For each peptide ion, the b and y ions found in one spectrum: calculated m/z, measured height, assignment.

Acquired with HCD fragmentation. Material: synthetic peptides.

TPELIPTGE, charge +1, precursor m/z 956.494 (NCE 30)
199.108, 280 <b2>
306.130, 90 <y3>
328.150, 400 <b3>
403.182, 639 <y4>
441.234, 999 <b4>
516.266, 80 <y5>
554.318, 340 <b5>

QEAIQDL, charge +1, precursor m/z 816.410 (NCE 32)
132.102, 90 <y1>
258.108, 500 <b2>
329.146, 999 <b3>
375.187, 170 <y3>
442.230, 220 <b4>
685.315, 120 <b6>

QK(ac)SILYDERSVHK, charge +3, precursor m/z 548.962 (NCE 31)
147.113, 240 <y1>
284.172, 100 <y2>
299.171, 90 <b2>
313.690, 20 <y5(2+)>
378.212, 410 <y6(2+)>
386.203, 20 <b3>
435.725, 50 <y7(2+)>
517.257, 290 <y8(2+)>
573.799, 629 <y9(2+)>
630.341, 220 <y10(2+)>
673.857, 999 <y11(2+)>
681.357, 30 <b11(2+)>
749.886, 290 <b12(2+)>
755.416, 60 <y6>
758.910, 120 <y12(2+)>
870.443, 80 <y7>
1033.506, 110 <y8>
1146.590, 90 <y9>

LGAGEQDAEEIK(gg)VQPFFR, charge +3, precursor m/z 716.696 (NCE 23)
171.113, 190 <b2>
175.119, 80 <y1>
242.150, 130 <b3>
283.658, 30 <y4(2+)>
299.171, 30 <b4>
322.187, 40 <y2>
347.687, 30 <y5(2+)>
397.221, 30 <y6(2+)>
428.214, 80 <b5>
469.256, 20 <y3>
518.290, 320 <y7(2+)>
556.273, 60 <b6>
566.309, 999 <y4>
574.832, 130 <y8(2+)>
639.354, 70 <y9(2+)>
671.299, 90 <b7>
678.326, 170 <b12(2+)>
694.367, 589 <y5>
703.875, 40 <y10(2+)>
727.860, 70 <b13(2+)>
739.394, 80 <y11(2+)>
742.337, 100 <b8>
791.889, 280 <b14(2+)>
793.436, 549 <y6>
796.907, 120 <y12(2+)>
860.936, 190 <y13(2+)>
871.379, 110 <b9>
925.458, 110 <y14(2+)>
953.968, 330 <y15(2+)>
989.487, 180 <y16(2+)>
1000.422, 270 <b10>
1017.998, 400 <y17(2+)>
1035.573, 150 <y7>
1113.506, 330 <b11>
1454.712, 20 <b13>

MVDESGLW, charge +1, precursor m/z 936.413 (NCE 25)
205.097, 160 <y1>
231.116, 90 <b2>
318.181, 110 <y2>
346.143, 230 <b3>
462.235, 160 <y4>
475.186, 250 <b4>
562.218, 240 <b5>
619.239, 569 <b6>
706.304, 110 <y6>
732.323, 999 <b7>
805.373, 10 <y7>